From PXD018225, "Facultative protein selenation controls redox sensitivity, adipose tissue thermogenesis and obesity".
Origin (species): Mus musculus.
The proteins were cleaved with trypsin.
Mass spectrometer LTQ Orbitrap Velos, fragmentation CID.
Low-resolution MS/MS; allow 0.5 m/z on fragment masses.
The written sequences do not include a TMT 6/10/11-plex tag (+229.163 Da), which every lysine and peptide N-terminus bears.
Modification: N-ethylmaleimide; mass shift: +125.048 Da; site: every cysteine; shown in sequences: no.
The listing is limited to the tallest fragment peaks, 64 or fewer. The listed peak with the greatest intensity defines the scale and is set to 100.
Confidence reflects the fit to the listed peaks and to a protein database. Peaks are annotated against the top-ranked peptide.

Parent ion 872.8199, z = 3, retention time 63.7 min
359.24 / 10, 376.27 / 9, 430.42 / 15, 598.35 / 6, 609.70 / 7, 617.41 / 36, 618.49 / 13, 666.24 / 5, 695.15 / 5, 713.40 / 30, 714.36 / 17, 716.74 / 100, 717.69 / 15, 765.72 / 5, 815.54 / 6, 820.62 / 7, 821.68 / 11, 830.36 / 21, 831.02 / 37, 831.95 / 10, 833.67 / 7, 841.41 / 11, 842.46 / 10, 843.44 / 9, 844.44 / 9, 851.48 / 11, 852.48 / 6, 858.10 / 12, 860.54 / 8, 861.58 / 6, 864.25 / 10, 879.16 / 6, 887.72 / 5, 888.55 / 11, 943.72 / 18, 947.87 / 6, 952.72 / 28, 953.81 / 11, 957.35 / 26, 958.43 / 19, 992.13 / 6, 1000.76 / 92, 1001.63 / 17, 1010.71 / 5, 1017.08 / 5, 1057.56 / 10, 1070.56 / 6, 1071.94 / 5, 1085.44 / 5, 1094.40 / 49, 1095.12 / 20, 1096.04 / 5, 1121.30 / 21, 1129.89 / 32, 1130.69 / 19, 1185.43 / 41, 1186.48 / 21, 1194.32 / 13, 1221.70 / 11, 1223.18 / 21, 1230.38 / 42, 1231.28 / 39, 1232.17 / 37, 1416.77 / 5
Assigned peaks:
| m/z | ion |
|---|---|
| 359.24 | b(1) |
| 376.27 | y(1) |
| 430.42 | b(2) |
| 598.35 | b(4) |
| 609.70 | y(6)++ |
| 617.41 | y(3) |
| 618.49 | y(3) iso1 |
| 666.24 | y(7)++ |
| 713.40 | b(5) |
| 714.36 | b(5) iso1 |
| 716.74 | y(8)++ |
| 821.68 | y(10)-H2O++ |
| 830.36 | y(10)++ |
| 860.54 | y(5) |
| 952.72 | y(12)++ |
| 957.35 | b(7) |
| 958.43 | b(7) iso1 |
| 1000.76 | b(14)++ |
| 1070.56 | b(8) |
| 1094.40 | y(15)++ |
| 1121.30 | b(16)++ |
| 1129.89 | y(16)++ |
| 1185.43 | b(9) |
| 1186.48 | b(9) iso1 |
Best match: EAPADEDIDTLKQDLQK (99%)
PTMs: only the fixed ones
Molecular formula: C105[13C]12H193N24[15N]3O39
Calculated mass: 2615.4263 Da
Matched intensity: 56%
From protein: Ankycorbin (Rai14, Q9EP71)
Residues: 525-541
Measured neutral mass: 2615.438 Da
Order taken from the database: P3-A4, E6-D7, Q13-D14, L15-Q16